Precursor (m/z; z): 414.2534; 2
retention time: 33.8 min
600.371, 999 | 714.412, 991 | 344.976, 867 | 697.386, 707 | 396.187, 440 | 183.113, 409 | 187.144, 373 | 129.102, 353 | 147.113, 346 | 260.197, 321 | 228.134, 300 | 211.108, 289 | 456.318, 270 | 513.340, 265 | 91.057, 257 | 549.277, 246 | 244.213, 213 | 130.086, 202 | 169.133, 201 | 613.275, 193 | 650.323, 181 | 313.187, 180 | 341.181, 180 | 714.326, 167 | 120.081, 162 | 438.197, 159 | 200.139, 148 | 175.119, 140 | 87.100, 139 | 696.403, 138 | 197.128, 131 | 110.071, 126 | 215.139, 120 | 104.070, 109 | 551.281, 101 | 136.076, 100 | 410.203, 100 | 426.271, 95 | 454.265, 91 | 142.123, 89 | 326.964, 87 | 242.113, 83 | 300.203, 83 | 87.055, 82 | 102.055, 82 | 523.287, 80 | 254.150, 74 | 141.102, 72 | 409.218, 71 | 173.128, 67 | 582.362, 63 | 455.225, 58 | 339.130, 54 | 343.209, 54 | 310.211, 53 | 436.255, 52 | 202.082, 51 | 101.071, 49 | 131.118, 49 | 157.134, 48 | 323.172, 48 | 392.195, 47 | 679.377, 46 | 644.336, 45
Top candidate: LNSGPVLK
Confidence: 0.99
Modified residues: none
Fragment ions: 87.06 (imm. N); 129.10 (y1-H2O); 130.09 (y1-NH3); 147.11 (y1); 169.13 (int. PV-CO); 197.13 (int. PV); 200.14 (a2); 202.08 (int. NS); 211.11 (b2-NH3); 228.13 (b2); 242.11 (int. SGP); 254.15 (int. GPV); 260.20 (y2); 310.21 (int. PVL); 341.18 (int. SGPV); 456.32 (y4); 513.34 (y5); 551.28 (b6-NH3); 582.36 (y6-H2O); 600.37 (y6); 696.40 (y7-H2O); 697.39 (y7-NH3); 714.41 (y7)

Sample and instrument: Sample origin: Entamoeba histolytica HM-1:IMSS. Conditions of this sample: strain: HM-1:IMSS; material: trophozoites; genotype: HA-EhRacM overexpression; treatment: DSP crosslinking; medium: BIS medium; extract: anti-HA co-immunoprecipitation eluate. The proteins had been digested by trypsin. Spectra were acquired on Orbitrap Fusion Lumos.